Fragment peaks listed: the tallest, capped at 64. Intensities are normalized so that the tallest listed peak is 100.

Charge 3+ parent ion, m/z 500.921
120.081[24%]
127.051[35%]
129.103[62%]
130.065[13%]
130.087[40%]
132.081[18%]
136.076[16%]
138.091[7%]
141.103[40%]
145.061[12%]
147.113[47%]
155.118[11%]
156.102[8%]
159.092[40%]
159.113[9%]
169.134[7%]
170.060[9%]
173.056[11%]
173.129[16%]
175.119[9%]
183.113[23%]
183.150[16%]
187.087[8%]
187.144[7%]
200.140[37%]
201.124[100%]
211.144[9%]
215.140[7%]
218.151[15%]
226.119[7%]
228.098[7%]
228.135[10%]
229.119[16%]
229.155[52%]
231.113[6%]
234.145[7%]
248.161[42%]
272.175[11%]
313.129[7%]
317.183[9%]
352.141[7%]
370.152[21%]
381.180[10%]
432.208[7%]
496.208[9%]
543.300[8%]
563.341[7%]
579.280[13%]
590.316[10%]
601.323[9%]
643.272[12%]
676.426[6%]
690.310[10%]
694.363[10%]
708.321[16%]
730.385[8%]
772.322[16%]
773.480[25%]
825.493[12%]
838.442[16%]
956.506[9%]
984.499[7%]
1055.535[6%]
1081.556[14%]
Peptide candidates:
* GDGWERPILNDTK 0.90
Mods: none; Molecular formula: C65H101N19O22; Explained intensity: 25%; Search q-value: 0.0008; Measured neutral mass: 1499.741 Da; Order not fixed by the main ion series: G1-D2, G3-W4, E5-I8, L9-D11
Assignments:
ion	m/z
y1-H2O	129.103
y1-NH3	130.087
a2	145.061
y1	147.113
immonium W	159.092
b2	173.056
y2	248.161
y9++	543.300
y5	590.316

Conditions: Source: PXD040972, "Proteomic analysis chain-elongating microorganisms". The sample: organism: Clostridium kluyveri-dominated enrichment culture; material: cell pellet; medium: mineral medium. Protein cleavage by trypsin. The fragmentation method was HCD, and the measurements were made on Q Exactive.